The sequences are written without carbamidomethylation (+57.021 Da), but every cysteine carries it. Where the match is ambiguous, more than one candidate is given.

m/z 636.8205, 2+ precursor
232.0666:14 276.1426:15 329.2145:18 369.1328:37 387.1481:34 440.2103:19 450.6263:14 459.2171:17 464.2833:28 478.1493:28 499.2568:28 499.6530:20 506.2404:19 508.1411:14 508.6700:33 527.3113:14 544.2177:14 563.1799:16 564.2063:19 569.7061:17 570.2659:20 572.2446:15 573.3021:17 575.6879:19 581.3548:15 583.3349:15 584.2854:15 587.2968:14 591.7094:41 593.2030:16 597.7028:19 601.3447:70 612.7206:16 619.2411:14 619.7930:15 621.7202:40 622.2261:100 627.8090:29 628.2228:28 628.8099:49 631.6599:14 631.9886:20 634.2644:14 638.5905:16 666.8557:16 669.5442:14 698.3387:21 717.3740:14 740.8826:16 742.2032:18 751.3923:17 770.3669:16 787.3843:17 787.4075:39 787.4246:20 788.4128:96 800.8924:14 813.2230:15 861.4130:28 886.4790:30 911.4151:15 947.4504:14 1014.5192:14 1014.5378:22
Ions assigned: 464.2833 = y_4, 601.3447 = y_5, 787.4246 = y_6, 886.4790 = y_7, 1014.5378 = y_8, 387.1481 = b_3, 499.2568 = y_8-NH3^2, 369.1328 = b_3-H2O, 627.8090 = p-H2O^2
Sequence: EEQVWHFLGK, probability 90%
Error: -2.7 ppm
Explained intensity: 20%
Cleavages seen: 5 of 9
Precursor neutral mass: 1271.626 Da
Peptide ends: one end was not made by the enzyme
Stretches of unproven order: F7-K10

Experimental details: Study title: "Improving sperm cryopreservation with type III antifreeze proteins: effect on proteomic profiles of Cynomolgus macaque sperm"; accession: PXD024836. Sample details: organism: Macaca fascicularis; material: sperm. The peptides come from proteins digested with trypsin. Tandem mass spectra were obtained on timsTOF Pro.